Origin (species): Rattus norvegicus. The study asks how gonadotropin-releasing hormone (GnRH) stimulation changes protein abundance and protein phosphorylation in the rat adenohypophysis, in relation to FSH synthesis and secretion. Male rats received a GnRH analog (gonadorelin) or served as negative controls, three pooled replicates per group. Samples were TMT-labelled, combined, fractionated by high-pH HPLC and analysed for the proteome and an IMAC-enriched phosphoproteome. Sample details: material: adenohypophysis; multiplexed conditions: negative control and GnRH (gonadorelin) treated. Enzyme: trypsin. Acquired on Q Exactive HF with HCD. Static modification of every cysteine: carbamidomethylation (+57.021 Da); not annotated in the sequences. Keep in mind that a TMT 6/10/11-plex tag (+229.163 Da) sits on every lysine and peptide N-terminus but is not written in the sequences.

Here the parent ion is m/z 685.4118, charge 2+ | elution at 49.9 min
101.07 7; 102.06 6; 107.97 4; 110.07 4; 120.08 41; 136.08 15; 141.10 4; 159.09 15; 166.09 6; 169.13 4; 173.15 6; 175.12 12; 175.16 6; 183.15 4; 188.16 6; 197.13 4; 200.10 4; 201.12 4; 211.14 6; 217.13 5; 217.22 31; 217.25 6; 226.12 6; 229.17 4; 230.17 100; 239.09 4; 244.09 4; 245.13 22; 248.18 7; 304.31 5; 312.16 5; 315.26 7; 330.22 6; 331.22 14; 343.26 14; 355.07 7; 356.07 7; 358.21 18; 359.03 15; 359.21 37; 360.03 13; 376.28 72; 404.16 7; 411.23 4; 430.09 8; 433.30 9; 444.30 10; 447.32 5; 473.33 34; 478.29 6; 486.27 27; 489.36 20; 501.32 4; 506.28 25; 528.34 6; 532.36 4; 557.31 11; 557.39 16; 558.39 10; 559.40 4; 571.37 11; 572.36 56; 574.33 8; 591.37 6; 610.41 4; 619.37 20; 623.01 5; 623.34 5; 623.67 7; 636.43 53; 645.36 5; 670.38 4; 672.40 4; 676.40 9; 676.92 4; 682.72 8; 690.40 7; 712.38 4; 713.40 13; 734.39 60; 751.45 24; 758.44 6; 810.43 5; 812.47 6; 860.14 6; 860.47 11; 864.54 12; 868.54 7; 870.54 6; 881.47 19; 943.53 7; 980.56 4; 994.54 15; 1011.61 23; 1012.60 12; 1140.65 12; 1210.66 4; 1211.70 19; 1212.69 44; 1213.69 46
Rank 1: EFIDFLK
Probability: 0.99
Mods: only the fixed ones
Calculated monoisotopic mass: 1368.8059 Da
Precursor error: +2.3 ppm
Bond coverage: 6 of 6
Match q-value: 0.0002
Observed mass: 1368.809 Da
Order taken from the database: none
Peaks accounted for: immonium E at 102.06; immonium F at 120.08; cleaved tag at 230.17; a_1 at 331.22; b_1 at 359.21; y_1 at 376.28; a_2 at 478.29; y_2 at 489.36; b_2 at 506.28; a_3 at 591.37; b_3 at 619.37; y_3 at 636.43; precursor-H2O^2+ at 676.40; b_4 at 734.39; y_4 at 751.45; y_5 at 864.54; b_5 at 881.47; b_6 at 994.54; y_6 at 1011.61